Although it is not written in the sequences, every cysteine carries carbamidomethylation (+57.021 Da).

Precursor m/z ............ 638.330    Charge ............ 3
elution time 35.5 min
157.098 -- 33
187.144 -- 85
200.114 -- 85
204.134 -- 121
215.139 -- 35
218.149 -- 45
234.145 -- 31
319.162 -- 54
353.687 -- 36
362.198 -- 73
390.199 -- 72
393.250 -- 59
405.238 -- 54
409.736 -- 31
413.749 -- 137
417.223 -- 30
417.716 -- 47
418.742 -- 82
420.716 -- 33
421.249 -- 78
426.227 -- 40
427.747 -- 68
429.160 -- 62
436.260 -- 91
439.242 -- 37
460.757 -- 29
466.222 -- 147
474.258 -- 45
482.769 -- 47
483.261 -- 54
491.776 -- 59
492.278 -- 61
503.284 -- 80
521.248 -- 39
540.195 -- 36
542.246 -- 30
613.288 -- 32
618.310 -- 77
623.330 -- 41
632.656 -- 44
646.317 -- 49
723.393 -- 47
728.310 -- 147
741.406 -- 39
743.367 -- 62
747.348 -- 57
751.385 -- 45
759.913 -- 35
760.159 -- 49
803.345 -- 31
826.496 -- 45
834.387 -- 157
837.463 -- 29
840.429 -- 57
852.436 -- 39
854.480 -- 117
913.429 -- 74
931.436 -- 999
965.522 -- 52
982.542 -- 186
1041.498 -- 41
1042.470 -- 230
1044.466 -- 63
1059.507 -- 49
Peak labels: 187.144: int TL-CO, 200.114: b1+, 204.134: y2+, 215.139: int TL, 319.162: y3+, 362.198: b6-H2O++, 390.199: y4+, 418.742: b7-H2O++, 427.747: b7++, 429.160: int PSED, 466.222: y9++, 482.769: b8-H2O++, 483.261: b8-NH3++, 491.776: b8++, 492.278: b8++ isotope, 503.284: y5+, 521.248: y10-H2O++, 542.246: int PSEDL, 613.288: int PSEDLA, 618.310: y6+, 623.330: b5-NH3+, 632.656: p-NH3+++, 723.393: b6-H2O+, 741.406: b6+, 747.348: y7+, 826.496: a7+, 834.387: y8+, 837.463: b7-NH3+, 854.480: b7+, 913.429: y9-H2O+, 931.436: y9+, 965.522: b8-NH3+, 982.542: b8+, 1042.470: y10-NH3+, 1059.507: y10+
Best match: [Carbamyl]-RKPSQTLQPSEDLADGK - firm, 99%
PTMs: carbamylation on the N-terminus; Chemical formula: C79H133N25O30; Bond coverage: 11 of 16; Taxon: Homo sapiens; Precursor neutral mass: 1911.968 Da

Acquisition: The sample analysed here came from Homo sapiens. Experimental condition: strain: U2OS; treatment: hydroxyurea; time: 2 h; extract: His10-SUMO-2 conjugate purification (denaturing). Proteolytic enzyme: trypsin. Fragmentation method: HCD.